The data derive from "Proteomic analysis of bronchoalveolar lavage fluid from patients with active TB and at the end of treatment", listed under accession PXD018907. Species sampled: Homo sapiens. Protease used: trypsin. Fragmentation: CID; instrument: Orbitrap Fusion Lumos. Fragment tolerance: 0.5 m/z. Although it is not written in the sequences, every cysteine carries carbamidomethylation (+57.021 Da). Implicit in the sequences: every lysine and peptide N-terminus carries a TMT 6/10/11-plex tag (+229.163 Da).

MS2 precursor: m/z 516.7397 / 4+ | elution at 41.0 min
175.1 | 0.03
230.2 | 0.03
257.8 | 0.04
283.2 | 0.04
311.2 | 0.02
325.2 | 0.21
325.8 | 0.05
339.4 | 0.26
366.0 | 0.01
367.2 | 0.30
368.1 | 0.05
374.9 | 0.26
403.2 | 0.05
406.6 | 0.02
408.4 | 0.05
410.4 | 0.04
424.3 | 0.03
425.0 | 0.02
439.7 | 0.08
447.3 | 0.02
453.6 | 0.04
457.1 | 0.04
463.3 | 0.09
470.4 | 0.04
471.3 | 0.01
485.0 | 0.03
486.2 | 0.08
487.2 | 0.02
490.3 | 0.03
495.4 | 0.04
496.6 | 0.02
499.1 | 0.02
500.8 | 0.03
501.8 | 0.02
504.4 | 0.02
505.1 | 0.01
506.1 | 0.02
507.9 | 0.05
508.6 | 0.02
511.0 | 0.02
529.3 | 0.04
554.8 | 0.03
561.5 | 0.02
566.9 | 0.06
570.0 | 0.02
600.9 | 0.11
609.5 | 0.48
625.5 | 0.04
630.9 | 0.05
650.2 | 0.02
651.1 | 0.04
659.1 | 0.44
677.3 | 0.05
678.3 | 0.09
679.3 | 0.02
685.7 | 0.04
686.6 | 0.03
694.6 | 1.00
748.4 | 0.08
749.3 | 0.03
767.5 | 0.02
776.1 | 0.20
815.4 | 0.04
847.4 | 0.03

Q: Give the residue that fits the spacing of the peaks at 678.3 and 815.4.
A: Gap: 137.1 | Match: histidine (H) | Residue mass: 137.1

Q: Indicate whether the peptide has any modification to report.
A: No, none to report.

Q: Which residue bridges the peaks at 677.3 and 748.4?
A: The peaks are 71.1 apart, matching alanine (A) with residue mass 71.0.

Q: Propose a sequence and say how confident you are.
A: HFYAVCNQHCDIDR 99%

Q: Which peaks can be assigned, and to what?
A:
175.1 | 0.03 y1
230.2 | 0.03 unknown
257.8 | 0.04 unknown
283.2 | 0.04 unknown
311.2 | 0.02 unknown
325.2 | 0.21 unknown
325.8 | 0.05 unknown
339.4 | 0.26 b3++
366.0 | 0.01 unknown
367.2 | 0.30 b1
368.1 | 0.05 b1 isotope
374.9 | 0.26 b4++
403.2 | 0.05 y3
406.6 | 0.02 unknown
408.4 | 0.05 unknown
410.4 | 0.04 unknown
424.3 | 0.03 unknown
425.0 | 0.02 unknown
439.7 | 0.08 unknown
447.3 | 0.02 unknown
453.6 | 0.04 unknown
457.1 | 0.04 unknown
463.3 | 0.09 y7-H2O++ or y11+++
470.4 | 0.04 unknown
471.3 | 0.01 unknown
485.0 | 0.03 unknown
486.2 | 0.08 a2
487.2 | 0.02 unknown
490.3 | 0.03 unknown
495.4 | 0.04 unknown
496.6 | 0.02 unknown
499.1 | 0.02 unknown
500.8 | 0.03 unknown
501.8 | 0.02 unknown
504.4 | 0.02 unknown
505.1 | 0.01 unknown
506.1 | 0.02 unknown
507.9 | 0.05 unknown
508.6 | 0.02 unknown
511.0 | 0.02 unknown
529.3 | 0.04 y8++
554.8 | 0.03 unknown
561.5 | 0.02 unknown
566.9 | 0.06 unknown
570.0 | 0.02 unknown
600.9 | 0.11 y9-NH3++
609.5 | 0.48 y9++
625.5 | 0.04 unknown
630.9 | 0.05 unknown
650.2 | 0.02 unknown
651.1 | 0.04 unknown
659.1 | 0.44 y10++
677.3 | 0.05 b3
678.3 | 0.09 y5
679.3 | 0.02 y5 isotope
685.7 | 0.04 unknown
686.6 | 0.03 unknown
694.6 | 1.00 y11++
748.4 | 0.08 b4
749.3 | 0.03 b4 isotope
767.5 | 0.02 unknown
776.1 | 0.20 y12++
815.4 | 0.04 y6
847.4 | 0.03 b5

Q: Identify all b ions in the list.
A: b1, b3, b4 and b5.

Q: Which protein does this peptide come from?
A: Mucin-5B (MUC5B, Q9HC84), residues 4968 to 4981.

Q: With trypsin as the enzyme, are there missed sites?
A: None present.